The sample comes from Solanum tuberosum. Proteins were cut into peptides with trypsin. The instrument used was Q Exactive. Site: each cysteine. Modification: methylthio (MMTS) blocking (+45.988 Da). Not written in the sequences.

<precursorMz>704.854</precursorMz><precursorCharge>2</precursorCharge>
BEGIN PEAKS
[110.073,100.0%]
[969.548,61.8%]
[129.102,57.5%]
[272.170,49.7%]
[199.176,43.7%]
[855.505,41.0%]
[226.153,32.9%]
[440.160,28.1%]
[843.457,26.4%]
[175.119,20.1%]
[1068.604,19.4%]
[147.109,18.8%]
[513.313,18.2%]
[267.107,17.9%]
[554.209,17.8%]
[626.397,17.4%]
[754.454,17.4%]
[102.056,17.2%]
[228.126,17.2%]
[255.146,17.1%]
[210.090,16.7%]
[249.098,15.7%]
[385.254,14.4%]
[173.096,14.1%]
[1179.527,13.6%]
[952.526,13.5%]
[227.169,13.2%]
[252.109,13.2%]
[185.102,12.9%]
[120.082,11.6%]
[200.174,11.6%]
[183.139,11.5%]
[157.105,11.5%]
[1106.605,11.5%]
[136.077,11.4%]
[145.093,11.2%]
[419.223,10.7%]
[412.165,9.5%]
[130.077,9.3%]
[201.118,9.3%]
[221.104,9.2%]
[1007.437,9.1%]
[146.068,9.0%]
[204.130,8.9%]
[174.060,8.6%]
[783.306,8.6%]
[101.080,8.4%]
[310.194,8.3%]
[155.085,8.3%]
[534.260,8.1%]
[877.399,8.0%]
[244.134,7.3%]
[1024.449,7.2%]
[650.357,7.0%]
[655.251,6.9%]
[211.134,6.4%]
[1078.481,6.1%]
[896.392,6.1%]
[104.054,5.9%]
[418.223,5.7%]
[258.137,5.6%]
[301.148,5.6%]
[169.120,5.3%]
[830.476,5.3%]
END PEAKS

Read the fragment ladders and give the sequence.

Neutral mass 1407.693 Da (precursor m/z 704.854, 2+).

The y series goes from the C-terminus, and its starting value is water plus a proton (19.018):
y1 175.119: +156.101 = R
y2 272.170: +97.051 = P
y3 385.254: +113.084 = L/I
y4 513.313: +128.059 = Q
y5 626.397: +113.084 = L/I
y6 754.454: +128.057 = Q
y7 855.505: +101.051 = T
y8 969.548: +114.043 = N
y9 1106.605: +137.057 = H
Last y ion to MH+: 302.10 = a stretch of undetermined residues

b series from the N-terminal end, starting value H+ (1.007):
b1 174.060: +173.053 = M with the terminal +42.01
b3 440.160: +266.100 = tentatively E + H, order unknown
b4 554.209: +114.049 = N
b5 655.251: +101.042 = T
b6 783.306: +128.055 = Q
b7 896.392: +113.086 = L/I
b8 1024.449: +128.057 = Q
Subtract the last b ion from the whole peptide (MH+, less water): 366.24 = a stretch of undetermined residues

From b 174.060, y 1106.605 and the neutral mass: 129.04 = E

The match is the peptide (ac)-MEHNTQIQIPR. Its calculated mass is 1407.693 Da. These steps cannot tell L from I.

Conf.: near certain, 99%
Fragment annotation: 110.073: Imm-H | 969.548: y8+ | 272.170: y2+ | 855.505: y7+ | 440.160: b3+ | 175.119: y1+ | 513.313: y4+ | 267.107: EH internal | 554.209: b4+ | 626.397: y5+ | 754.454: y6+ | 102.056: Imm-E | 255.146: y2-NH3+ | 249.098: EH-H2O internal | 385.254: y3+ | 952.526: y8-NH3+ | 252.109: HN internal | 1106.605: y9+ | 412.165: a3+ | 174.060: b1+ | 783.306: b6+ | 1024.449: b8+ | 655.251: b5+ | 896.392: b7+ | 104.054: Imm-M